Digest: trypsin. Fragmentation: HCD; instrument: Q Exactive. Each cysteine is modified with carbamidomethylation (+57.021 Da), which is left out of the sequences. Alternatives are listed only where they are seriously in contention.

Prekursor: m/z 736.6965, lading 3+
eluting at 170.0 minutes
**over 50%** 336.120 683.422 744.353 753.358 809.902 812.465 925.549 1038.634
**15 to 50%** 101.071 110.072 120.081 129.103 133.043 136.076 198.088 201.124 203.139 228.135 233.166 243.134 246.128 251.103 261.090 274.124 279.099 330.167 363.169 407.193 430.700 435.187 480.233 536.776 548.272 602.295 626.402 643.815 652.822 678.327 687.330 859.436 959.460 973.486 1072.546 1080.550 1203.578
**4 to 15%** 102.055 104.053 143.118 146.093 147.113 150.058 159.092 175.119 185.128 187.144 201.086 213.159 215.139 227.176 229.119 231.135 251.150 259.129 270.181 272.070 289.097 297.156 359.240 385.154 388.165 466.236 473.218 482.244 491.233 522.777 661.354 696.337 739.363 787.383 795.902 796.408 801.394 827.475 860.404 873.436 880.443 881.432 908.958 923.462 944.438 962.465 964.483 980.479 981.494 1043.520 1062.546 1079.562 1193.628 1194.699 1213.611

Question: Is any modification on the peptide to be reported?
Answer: Negative.

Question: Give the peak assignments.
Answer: b13^2+ = 753.358, b13-H2O^2+ = 744.353, b14^2+ = 809.902, b9^2+ = 536.776, b8^2+ = 480.233, b12-H2O^2+ = 687.330, b7^2+ = 430.700, b10^2+ = 602.295, imm(C(cam)) = 133.043, y3 = 363.169, b11^2+ = 652.822, imm(H) = 110.072, imm(Q) = 101.071, y2 = 203.139, b8 = 959.460, b9 = 1072.546, b15^2+ = 859.436, b11-H2O^2+ = 643.815, b10 = 1203.578, b12^2+ = 696.337, y4-H2O = 473.218, y4 = 491.233, int(VQC) = 388.165, y2-H2O = 185.128, imm(M) = 104.053, b14-NH3^2+ = 801.394, b2 = 251.150, b16^2+ = 923.462, imm(E) = 102.055

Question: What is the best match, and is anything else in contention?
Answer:
1. HLEEHVDVLMTSNIVQCLA, almost certain

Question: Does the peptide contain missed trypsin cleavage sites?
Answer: No site was missed.

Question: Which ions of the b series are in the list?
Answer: b2, b7, b8, b9, b10, b11, b12, b13, b14, b15 and b16.

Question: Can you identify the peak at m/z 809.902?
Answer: The ion observed at m/z 809.902 is b14^2+. It represents the first 14 residues (HLEEHVDVLMTSNI), charge 2+.

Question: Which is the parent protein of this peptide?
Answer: 26S proteasome non-ATPase regulatory subunit 14 (PSMD14, O00487, Homo sapiens), residues 283 to 301; number of other genes with the same peptide: 6.